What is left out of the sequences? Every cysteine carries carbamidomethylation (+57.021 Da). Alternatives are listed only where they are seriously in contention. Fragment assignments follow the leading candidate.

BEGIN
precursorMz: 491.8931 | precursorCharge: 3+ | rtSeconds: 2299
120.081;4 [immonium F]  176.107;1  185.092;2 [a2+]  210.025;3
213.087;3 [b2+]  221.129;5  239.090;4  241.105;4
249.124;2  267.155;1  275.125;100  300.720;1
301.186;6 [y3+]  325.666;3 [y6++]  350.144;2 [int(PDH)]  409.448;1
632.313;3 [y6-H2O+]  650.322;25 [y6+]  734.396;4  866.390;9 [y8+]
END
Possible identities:
1. DPFTFTDPDHPGK	fairly confident, 90%
Modifications: none | Calculated monoisotopic mass: 1472.6572 Da | Precursor error: +0.2 ppm | From protein: Levansucrase (sacB, A0AAI9EJJ2) | Protein positions: 274-286 | Taxon: Clavibacter nebraskensis | Precursor neutral mass: 1472.657 Da

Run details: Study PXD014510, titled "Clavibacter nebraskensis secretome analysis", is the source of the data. Source species: Clavibacter nebraskensis NCPPB 2581. Recorded for this sample: material: bacterial secretome; strain: DOAB232 (weakly aggressive); medium: tomato xylem sap (non-host). Peptides were generated by digestion with trypsin. Analysis was carried out on Q Exactive.